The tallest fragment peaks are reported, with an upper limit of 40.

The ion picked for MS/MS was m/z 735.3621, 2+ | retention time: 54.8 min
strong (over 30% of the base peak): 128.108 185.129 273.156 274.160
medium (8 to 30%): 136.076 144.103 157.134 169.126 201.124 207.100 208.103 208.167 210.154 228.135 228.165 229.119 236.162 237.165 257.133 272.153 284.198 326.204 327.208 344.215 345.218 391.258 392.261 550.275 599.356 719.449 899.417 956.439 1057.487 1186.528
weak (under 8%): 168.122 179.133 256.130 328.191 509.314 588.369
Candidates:
#1 LAVETGYWNNFR (99%)
Modified residues: none
Molecular formula: C68H96N18O19
Error: -0.2 ppm
Matched intensity: 24%
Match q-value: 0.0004
Ion assignments:
mz,ion
136.076,Y immonium
157.134,a2
185.129,b2
284.198,b3
550.275,y4
899.417,y6
956.439,y7
1057.487,y8
1186.528,y9

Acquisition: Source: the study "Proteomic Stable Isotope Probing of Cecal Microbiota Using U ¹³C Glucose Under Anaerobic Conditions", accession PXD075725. The sample: organism: mouse cecal microbiota; treatment: 100% U-13C glucose labelling; medium: deoxygenated M9 medium with 0.3 g/L sodium thioglycolate; setting: anaerobic incubation. Proteins were proteolysed with trypsin. Instrument: Orbitrap Fusion Lumos; fragmentation: HCD.